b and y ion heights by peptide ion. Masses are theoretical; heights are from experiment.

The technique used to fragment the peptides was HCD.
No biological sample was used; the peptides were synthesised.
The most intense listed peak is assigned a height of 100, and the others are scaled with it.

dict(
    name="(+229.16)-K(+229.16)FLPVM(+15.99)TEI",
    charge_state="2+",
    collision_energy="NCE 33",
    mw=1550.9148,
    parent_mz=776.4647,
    x=[132.102, 261.145, 362.192, 472.820, 509.228, 522.354, 587.428, 595.872, 646.396, 705.349, 710.917, 734.497, 818.433, 847.581, 944.633, 1043.702, 1190.737, 1291.785],
    I=[2, 4, 8, 16, 8, 91, 19, 91, 55, 22, 100, 25, 2, 69, 3, 24, 9, 2],
    ion=["y1", "y2", "y3", "b4(2+)", "y4", "b5(2+)", "b1", "b6(2+)", "b7(2+)", "y6", "b8(2+)", "b2", "y7", "b3", "b4", "b5", "b6", "b7"]
)

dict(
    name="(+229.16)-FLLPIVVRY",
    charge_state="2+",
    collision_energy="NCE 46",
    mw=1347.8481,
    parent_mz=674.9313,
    x=[338.182, 377.239, 437.251, 490.323, 536.319, 584.394, 603.407, 649.403, 700.460, 746.456, 813.544, 859.540, 912.612, 972.624],
    I=[5, 50, 3, 63, 3, 3, 100, 1, 9, 14, 19, 6, 3, 6],
    ion=["y2", "b1", "y3", "b2", "y4", "b8(2+)", "b3", "y5", "b4", "y6", "b5", "y7", "b6", "y8"]
)

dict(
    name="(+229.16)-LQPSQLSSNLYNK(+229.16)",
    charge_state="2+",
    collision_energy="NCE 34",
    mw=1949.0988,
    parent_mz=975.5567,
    x=[343.254, 376.276, 471.313, 490.319, 653.382, 655.398, 766.466, 783.456, 880.509, 896.540, 967.541, 983.572, 1054.573, 1070.604, 1167.657, 1184.647, 1297.731, 1382.748, 1479.800],
    I=[60, 26, 100, 23, 23, 7, 11, 15, 8, 9, 25, 5, 19, 4, 7, 5, 2, 2, 15],
    ion=["b1", "y1", "b2", "y2", "y3", "b4", "y4", "b5", "y5", "b6", "y6", "b7", "y7", "b8", "y8", "b9", "b10", "y10", "y11"]
)

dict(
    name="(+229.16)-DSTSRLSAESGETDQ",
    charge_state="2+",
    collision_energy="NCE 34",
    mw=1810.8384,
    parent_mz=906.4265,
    x=[147.076, 262.103, 345.197, 363.151, 432.229, 488.767, 524.285, 533.277, 588.807, 620.309, 632.323, 636.247, 660.833, 725.355, 775.878, 833.392, 976.526, 1047.563, 1176.606, 1279.576, 1320.659, 1380.624, 1449.702, 1467.656, 1665.776],
    I=[35, 23, 40, 8, 7, 5, 5, 6, 26, 3, 6, 2, 7, 31, 11, 100, 2, 1, 3, 1, 1, 1, 4, 7, 1],
    ion=["y1", "y2", "b1", "y3", "b2", "b7(2+)", "b8(2+)", "b3", "b9(2+)", "b4", "b10(2+)", "y6", "b11(2+)", "b12(2+)", "b13(2+)", "b14(2+)", "b7", "b8", "b9", "y12", "b11", "y13", "b12", "y14", "b14"]
)

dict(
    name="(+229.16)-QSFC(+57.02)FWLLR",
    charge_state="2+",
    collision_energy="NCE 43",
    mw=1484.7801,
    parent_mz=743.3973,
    x=[175.119, 288.203, 358.229, 401.287, 445.261, 587.366, 592.329, 734.435, 752.360, 894.465, 899.428, 1041.534, 1085.508, 1128.566, 1311.676],
    I=[100, 13, 42, 11, 27, 9, 32, 7, 58, 6, 42, 9, 13, 14, 4],
    ion=["y1", "y2", "b1", "y3", "b2", "y4", "b3", "y5", "b4", "y6", "b5", "y7", "b6", "y8", "b8"]
)

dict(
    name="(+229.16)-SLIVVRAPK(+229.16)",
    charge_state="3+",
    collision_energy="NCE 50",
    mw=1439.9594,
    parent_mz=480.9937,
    x=[237.168, 317.202, 376.276, 400.271, 430.286, 449.308, 449.805, 473.328, 543.370, 544.366, 642.439, 741.507, 898.604],
    I=[5, 64, 36, 3, 100, 3, 2, 45, 80, 27, 30, 8, 1],
    ion=["y2(2+)", "b1", "y1", "y5(2+)", "b2", "b6(2+)", "y6(2+)", "y2", "b3", "y3", "b4", "b5", "y6"]
)

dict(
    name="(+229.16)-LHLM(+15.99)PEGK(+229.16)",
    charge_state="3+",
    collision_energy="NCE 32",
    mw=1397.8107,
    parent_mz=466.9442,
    x=[240.660, 297.202, 330.200, 343.254, 370.720, 376.276, 403.718, 433.297, 480.313, 483.768, 562.340, 593.397, 659.393, 740.433, 806.428],
    I=[20, 54, 38, 13, 44, 9, 5, 45, 84, 3, 24, 29, 100, 13, 1],
    ion=["b2(2+)", "b3(2+)", "y4(2+)", "b1", "b4(2+)", "y1", "y5(2+)", "y2", "b2", "b6(2+)", "y3", "b3", "y4", "b4", "y5"]
)

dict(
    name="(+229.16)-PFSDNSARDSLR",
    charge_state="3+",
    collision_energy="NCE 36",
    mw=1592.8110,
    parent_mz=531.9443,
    x=[175.119, 288.203, 323.685, 327.223, 359.204, 375.235, 402.720, 459.741, 474.291, 490.262, 517.255, 552.785, 560.771, 561.323, 610.299, 634.305, 653.815, 676.350, 710.357, 790.393, 877.425, 918.475, 948.462, 1267.603],
    I=[55, 4, 2, 2, 5, 39, 4, 100, 14, 19, 3, 4, 4, 10, 27, 7, 20, 65, 29, 13, 5, 3, 2, 1],
    ion=["y1", "y2", "y5(2+)", "b1", "y6(2+)", "y3", "y7(2+)", "y8(2+)", "b2", "y4", "y9(2+)", "b8(2+)", "y10(2+)", "b3", "b9(2+)", "y11(2+)", "b10(2+)", "b4", "b11(2+)", "b5", "b6", "y8", "b7", "y11"]
)

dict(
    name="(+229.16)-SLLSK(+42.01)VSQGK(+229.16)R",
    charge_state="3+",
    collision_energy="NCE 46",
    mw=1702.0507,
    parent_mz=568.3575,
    x=[175.119, 295.203, 317.202, 359.232, 402.748, 430.286, 452.282, 537.335, 543.370, 580.851, 589.398, 630.402, 637.393, 693.935, 717.457, 764.977, 800.508, 804.489, 899.576, 903.557, 1073.663, 1160.695, 1273.779],
    I=[80, 6, 100, 5, 10, 100, 8, 10, 97, 21, 10, 62, 22, 11, 6, 14, 39, 30, 14, 18, 9, 26, 7],
    ion=["y1", "y3(2+)", "b1", "y4(2+)", "y5(2+)", "b2", "y6(2+)", "y7(2+)", "b3", "y8(2+)", "y3", "b4", "y9(2+)", "y10(2+)", "y4", "b10(2+)", "b5", "y5", "b6", "y6", "y7", "y8", "y9"]
)

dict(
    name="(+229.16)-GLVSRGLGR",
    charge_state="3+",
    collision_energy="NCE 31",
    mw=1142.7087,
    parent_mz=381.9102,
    x=[173.116, 175.119, 232.140, 279.677, 287.192, 323.193, 345.224, 371.742, 372.727, 400.276, 402.246, 429.269, 456.795, 485.306, 499.344, 586.376, 645.379],
    I=[1, 23, 16, 4, 15, 5, 10, 20, 8, 100, 73, 7, 11, 37, 44, 13, 2],
    ion=["y3(2+)", "y1", "y2", "y5(2+)", "b1", "y6(2+)", "y3", "b5(2+)", "y7(2+)", "b2", "y4", "y8(2+)", "b7(2+)", "b8(2+)", "b3", "b4", "y6"]
)

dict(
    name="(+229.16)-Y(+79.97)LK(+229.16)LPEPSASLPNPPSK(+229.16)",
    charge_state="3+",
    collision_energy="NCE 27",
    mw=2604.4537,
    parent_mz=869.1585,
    x=[329.210, 434.758, 528.817, 641.864, 657.413, 868.509, 869.483, 975.031],
    I=[2, 3, 1, 2, 3, 10, 100, 3],
    ion=["y4(2+)", "y6(2+)", "b4(2+)", "b6(2+)", "y4", "y6", "b11(2+)", "b13(2+)"]
)